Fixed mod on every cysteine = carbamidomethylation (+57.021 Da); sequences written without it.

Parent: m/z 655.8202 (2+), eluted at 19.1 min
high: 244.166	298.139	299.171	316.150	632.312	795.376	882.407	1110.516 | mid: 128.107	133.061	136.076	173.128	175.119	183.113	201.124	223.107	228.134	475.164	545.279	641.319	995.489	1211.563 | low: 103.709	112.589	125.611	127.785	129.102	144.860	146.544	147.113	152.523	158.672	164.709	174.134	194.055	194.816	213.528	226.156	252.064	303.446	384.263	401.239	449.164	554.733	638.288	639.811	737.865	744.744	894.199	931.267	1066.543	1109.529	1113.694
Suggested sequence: VTDISYSGNQAR, probability 0.99
Modifications: none; Chemical formula: C54H87N17O21; Monoisotopic mass: 1309.6262 Da; Error: -0.3 ppm; Matched intensity: 57%; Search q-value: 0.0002; Protein: Mce-family protein Mce4A (mce4A, I6YC99); Organism: Mycobacterium tuberculosis; Measured neutral mass: 1309.626 Da; Residues whose order the peaks leave open: G8-A11
Fragment assignments: [(136.076, "imm Y"), (173.128, "a2"), (175.119, "y1"), (183.113, "b2-H2O"), (201.124, "b2"), (298.139, "b3-H2O"), (316.150, "b3"), (545.279, "y5"), (632.312, "y6"), (795.376, "y7"), (882.407, "y8"), (995.489, "y9"), (1110.516, "y10"), (1211.563, "y11")]

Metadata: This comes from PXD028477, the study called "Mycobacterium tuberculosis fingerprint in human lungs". Organisms in this study: Homo sapiens and Mycobacterium tuberculosis H37Rv. Digestion enzyme: trypsin. Which instrument? Q Exactive HF-X.